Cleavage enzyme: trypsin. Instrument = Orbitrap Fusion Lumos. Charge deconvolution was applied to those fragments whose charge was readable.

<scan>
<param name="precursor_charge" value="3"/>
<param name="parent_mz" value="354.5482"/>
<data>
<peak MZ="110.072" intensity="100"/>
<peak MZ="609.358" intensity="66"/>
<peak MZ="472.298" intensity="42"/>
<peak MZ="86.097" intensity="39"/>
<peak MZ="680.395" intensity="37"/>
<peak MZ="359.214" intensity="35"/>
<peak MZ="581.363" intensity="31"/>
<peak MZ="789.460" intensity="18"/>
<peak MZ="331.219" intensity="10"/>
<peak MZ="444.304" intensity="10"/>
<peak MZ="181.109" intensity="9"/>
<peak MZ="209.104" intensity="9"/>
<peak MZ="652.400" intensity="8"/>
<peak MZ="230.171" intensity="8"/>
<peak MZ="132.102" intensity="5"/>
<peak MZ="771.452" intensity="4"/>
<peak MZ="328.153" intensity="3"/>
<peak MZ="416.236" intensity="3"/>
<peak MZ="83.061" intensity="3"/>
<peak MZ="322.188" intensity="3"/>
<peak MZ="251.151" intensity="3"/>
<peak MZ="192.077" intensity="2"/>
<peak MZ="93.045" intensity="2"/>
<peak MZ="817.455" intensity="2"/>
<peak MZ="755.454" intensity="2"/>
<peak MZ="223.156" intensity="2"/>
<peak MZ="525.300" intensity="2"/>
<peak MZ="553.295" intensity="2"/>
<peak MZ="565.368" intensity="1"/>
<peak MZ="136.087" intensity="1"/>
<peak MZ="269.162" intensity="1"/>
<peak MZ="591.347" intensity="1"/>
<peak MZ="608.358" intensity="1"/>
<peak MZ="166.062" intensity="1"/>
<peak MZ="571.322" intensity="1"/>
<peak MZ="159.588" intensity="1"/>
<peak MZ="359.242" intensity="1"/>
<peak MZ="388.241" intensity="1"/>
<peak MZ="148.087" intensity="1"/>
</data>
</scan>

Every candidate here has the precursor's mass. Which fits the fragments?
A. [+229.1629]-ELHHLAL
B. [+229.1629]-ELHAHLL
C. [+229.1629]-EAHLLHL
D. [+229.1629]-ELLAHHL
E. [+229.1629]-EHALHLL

Option B.

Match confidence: very strong, 98%
Ions assigned:
m/z 132.102: y1
m/z 359.214: b1
m/z 472.298: b2
m/z 609.358: b3
m/z 680.395: b4
m/z 817.455: b5
m/z 591.347: b3-18
m/z 331.219: a1
m/z 444.304: a2
m/z 581.363: a3
m/z 652.400: a4
m/z 789.460: a5
m/z 181.109: internal-HA-28
m/z 209.104: internal-HA
m/z 223.156: internal-LH-28
m/z 251.151: internal-LH
m/z 322.188: internal-LHA
m/z 86.097: immonium L/I
m/z 110.072: immonium H
m/z 230.171: cleaved tag